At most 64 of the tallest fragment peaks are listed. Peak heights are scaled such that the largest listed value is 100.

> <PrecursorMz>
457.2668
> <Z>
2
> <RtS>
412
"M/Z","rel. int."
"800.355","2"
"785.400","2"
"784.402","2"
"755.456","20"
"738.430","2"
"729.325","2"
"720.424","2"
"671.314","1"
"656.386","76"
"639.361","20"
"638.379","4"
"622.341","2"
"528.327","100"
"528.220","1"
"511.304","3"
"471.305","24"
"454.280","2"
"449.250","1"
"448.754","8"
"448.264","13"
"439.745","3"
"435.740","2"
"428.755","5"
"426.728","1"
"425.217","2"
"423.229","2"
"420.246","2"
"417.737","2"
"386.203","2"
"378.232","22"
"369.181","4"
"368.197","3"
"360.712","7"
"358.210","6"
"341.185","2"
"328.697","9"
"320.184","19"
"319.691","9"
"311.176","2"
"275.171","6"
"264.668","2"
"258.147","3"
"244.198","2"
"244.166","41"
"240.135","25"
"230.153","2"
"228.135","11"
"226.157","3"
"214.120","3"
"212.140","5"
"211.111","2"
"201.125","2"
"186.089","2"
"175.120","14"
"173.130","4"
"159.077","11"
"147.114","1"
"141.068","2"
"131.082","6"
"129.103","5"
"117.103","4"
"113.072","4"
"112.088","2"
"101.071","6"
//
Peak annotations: 175.12 is y1 +R | 471.31 is y4 +PAK | 528.33 is y5 +G | 264.67 is y5^2 | 656.39 is y6 +Q | 328.70 is y6^2 | 755.46 is y7 +V | 378.23 is y7^2 | 428.76 is y8^2 +T | 159.08 is b2 +GT | 258.15 is b3 +V | 386.20 is b4 +Q | 454.28 is y4-NH3 | 511.30 is y5-NH3 | 639.36 is y6-NH3 | 320.18 is y6-NH3^2 | 738.43 is y7-NH3 | 420.25 is y8-NH3^2 | 141.07 is b2-H2O | 240.14 is b3-H2O | 368.20 is b4-H2O | 369.18 is b4-NH3 | 425.22 is b5-H2O | 131.08 is a2 | 230.15 is a3 | 358.21 is a4 | 448.26 is parent-H2O^2 | 448.75 is parent-NH3^2 | 173.13 is int TV-CO | 186.09 is int QG | 201.13 is int TV | 228.14 is int VQ | 101.07 is imm Q | 112.09 is imm R-NH3
Candidates, best first:
- GTVQGPAKR (confidence 99%)
PTMs: none | Error: +5.4 ppm | Intensity explained: 77% | Bond coverage: 6 of 8 | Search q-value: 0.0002 | Protein: Large ribosomal subunit protein uL3 (rpl3, Q6LX10) | Measured neutral mass: 912.519 Da | Residues whose order the peaks leave open: P6-K8

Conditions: Species listed for the study: Nitratidesulfovibrio vulgaris str. Hildenborough and Methanococcus maripaludis S2. Sample conditions: material: whole cells; medium: CCMA medium, anaerobic, 37 °C; time: stationary phase. Protease for the digest: trypsin. Peptides were fragmented with HCD and the spectra were recorded on Orbitrap Exploris 480.